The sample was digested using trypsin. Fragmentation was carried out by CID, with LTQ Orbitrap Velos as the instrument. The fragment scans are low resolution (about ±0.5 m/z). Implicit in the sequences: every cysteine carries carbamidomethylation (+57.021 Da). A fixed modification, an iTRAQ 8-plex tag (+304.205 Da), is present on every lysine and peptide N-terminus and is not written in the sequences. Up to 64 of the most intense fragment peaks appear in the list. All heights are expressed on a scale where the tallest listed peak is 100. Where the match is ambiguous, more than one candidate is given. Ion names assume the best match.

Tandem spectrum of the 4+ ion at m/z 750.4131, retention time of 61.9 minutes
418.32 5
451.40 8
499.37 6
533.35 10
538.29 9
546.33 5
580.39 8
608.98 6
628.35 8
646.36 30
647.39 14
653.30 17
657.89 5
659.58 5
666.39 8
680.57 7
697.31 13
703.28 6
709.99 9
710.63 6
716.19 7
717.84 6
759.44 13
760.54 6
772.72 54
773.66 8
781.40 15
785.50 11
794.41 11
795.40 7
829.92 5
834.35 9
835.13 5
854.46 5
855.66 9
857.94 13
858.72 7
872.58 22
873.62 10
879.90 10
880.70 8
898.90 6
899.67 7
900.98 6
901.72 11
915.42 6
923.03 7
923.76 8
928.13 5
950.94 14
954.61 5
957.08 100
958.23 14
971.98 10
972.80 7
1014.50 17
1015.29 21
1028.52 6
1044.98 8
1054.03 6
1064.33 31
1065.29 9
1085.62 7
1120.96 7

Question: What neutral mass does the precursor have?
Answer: 2997.623 Da. Working: subtract the proton mass 1.00728 from the m/z, then multiply by 4.

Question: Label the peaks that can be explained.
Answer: {"b11++ or b4": 772.72, "b17++": 1064.33, "y5": 646.36, "y7": 872.58, "b16++": 1014.50, "y5 iso1": 647.39, "y6": 759.44, "y14++": 785.50, "b21+++": 879.90, "b5-H2O": 855.66, "y5-H2O": 628.35, "y10": 1085.62, "y4": 499.37, "y6 iso1": 760.54, "b2": 546.33, "b3": 659.58}

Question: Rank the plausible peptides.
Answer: QLLLTADDRVNPCIGGVILFHETL (99%)

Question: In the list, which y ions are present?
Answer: y4, y5, y6, y7, y10 and y14.